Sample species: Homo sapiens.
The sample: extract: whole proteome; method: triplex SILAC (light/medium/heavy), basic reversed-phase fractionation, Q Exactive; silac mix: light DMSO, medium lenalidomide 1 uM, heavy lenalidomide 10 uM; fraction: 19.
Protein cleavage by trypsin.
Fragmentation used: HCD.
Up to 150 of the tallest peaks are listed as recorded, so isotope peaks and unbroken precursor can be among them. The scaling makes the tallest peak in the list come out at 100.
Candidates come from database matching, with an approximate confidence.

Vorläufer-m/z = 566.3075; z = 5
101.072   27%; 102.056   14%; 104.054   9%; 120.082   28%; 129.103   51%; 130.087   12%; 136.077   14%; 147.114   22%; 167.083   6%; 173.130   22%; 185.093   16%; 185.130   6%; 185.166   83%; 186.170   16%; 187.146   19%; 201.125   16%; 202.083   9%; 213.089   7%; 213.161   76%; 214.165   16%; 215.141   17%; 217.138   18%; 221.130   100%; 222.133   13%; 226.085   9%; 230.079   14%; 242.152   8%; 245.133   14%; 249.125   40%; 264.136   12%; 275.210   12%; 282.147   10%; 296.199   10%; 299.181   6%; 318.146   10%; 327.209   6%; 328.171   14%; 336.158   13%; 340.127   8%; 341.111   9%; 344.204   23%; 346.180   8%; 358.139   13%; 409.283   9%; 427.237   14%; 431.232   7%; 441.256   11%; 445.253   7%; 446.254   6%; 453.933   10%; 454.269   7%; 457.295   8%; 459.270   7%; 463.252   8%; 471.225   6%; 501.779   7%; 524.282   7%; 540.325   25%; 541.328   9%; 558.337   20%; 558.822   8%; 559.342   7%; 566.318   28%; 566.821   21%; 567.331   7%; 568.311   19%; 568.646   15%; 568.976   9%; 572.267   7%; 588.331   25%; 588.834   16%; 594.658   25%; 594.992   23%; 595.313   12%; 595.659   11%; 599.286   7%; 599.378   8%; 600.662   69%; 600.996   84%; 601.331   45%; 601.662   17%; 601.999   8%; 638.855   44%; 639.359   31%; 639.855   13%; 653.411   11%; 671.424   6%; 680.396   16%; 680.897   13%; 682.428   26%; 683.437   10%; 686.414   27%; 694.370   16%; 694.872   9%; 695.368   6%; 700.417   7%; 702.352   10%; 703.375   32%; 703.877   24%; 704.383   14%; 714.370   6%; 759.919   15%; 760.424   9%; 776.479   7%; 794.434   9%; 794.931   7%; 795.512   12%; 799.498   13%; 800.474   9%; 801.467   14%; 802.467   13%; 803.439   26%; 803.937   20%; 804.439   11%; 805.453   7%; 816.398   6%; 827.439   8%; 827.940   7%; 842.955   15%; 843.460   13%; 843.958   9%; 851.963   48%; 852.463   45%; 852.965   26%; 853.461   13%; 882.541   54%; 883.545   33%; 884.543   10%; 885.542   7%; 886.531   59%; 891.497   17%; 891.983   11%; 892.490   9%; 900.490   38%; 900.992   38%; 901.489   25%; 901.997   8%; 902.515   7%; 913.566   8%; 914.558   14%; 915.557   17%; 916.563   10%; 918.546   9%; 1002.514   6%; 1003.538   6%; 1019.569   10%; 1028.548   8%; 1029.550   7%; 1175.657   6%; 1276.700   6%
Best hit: VLMLTLQNDPPSLETGVQDKEMLKK
How sure: very high, 99%
Molecular formula: C123H211N31O40S2
Monoisotopic mass: 2826.4871 Da
Precursor error: +4.9 ppm
Intensity explained: 56%
Backbone bonds with an ion: 16 of 24
From protein: Serine/threonine-protein kinase OSR1 (OXSR1, O95747)
Position in protein: 235-259
Taxon: Homo sapiens
Order not fixed by the main ion series: V1-L2, L4-T5, Q7-D9, G16-V17, K20-L23
Identified fragments: y_1+ +K (147.114); y_2+ +K (275.210); y_6+ (776.479); y_7+ +D (891.497); y_8+ +Q (1019.569); y_10+ +GV (1175.657); y_10++ (588.331); y_11+ +T (1276.700); y_11++ (638.855); y_12++ +E (703.375); y_13++ +L (759.919); y_14++ +S (803.439); y_15++ +P (851.963); y_15+++ (568.311); y_16++ +P (900.490); y_16+++ (600.662); b_2+ +VL (213.161); b_3+ +M (344.204); b_5+ +LT (558.337); b_6+ +L (671.424); b_9+ +QND (1028.548); y_1-H2O+ (129.103); y_1-NH3+ (130.087); y_12-H2O++ (694.370); y_14-H2O++ (794.434); y_15-H2O++ (842.955); y_16-NH3++ (891.983); b_5-H2O+ (540.325); b_6-H2O+ (653.411); a_2+ (185.166); PPS-H2O internal (264.136); PPS internal (282.147); MLT-H2O internal (328.171); MLT internal (346.180); QND internal (358.139); LMLT internal (459.270); LQND internal (471.225); Imm-Q (101.072); Imm-E (102.056); Imm-M (104.054); a_2+ M+1 (186.170); b_2+ M+1 (214.165); b_5-H2O+ M+1 (541.328); b_5+ M+1 (559.342); y_15+++ M+1 (568.646); y_15+++ M+2 (568.976); y_10++ M+1 (588.834); y_16+++ M+1 (600.996); y_16+++ M+2 (601.331); y_16+++ M+3 (601.662); y_11++ M+1 (639.359); y_11++ M+2 (639.855); y_12-H2O++ M+1 (694.872); y_12-H2O++ M+2 (695.368); y_12++ M+1 (703.877); y_12++ M+2 (704.383); y_13++ M+1 (760.424); y_14-H2O++ M+1 (794.931); y_14++ M+1 (803.937); y_14++ M+2 (804.439); y_15-H2O++ M+1 (843.460); y_15-H2O++ M+2 (843.958); y_15++ M+1 (852.463); y_15++ M+2 (852.965); y_15++ M+3 (853.461); y_16-NH3++ M+1 (892.490); y_16++ M+1 (900.992); y_16++ M+2 (901.489); y_16++ M+3 (901.997); b_9+ M+1 (1029.550)